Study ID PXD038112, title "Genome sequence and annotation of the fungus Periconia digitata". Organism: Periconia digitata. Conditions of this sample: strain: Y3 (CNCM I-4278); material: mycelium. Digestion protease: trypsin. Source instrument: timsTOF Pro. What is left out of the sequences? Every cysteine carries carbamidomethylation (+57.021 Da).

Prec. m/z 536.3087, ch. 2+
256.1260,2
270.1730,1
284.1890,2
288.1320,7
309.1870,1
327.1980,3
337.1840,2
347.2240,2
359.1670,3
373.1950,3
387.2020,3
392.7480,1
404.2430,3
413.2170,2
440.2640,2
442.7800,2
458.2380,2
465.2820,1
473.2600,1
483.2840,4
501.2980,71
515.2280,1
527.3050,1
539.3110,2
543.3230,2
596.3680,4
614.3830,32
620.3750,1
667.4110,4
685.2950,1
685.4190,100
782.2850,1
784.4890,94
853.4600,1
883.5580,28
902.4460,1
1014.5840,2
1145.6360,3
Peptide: GMVVAIPGTVK
Match probability: 99%
Other candidates: none in contention
PTMs: none
Elemental formula: C48H86N12O13S
Calculated mass: 1070.6158 Da
Precursor mass error: -12.1 ppm
Explained intensity: 91%
Bond coverage: 8 of 10
Protein match: Elongation factor Tu (PDIGIT_LOCUS14500, A0A9W4UT17)
Position in protein: 329-339
Observed mass: 1070.603 Da
Stretches of unproven order: T9-K11
Labelled peaks: 256.1260 [int. PGT] | 288.1320 [b3] | 347.2240 [y3] | 387.2020 [b4] | 392.7480 [y8(2+)] | 404.2430 [y4] | 458.2380 [b5] | 483.2840 [y5-H2O] | 501.2980 [y5] | 527.3050 [p-H2O(2+)] | 596.3680 [y6-H2O] | 614.3830 [y6] | 667.4110 [y7-H2O] | 685.4190 [y7] | 784.4890 [y8] | 883.5580 [y9] | 1014.5840 [y10]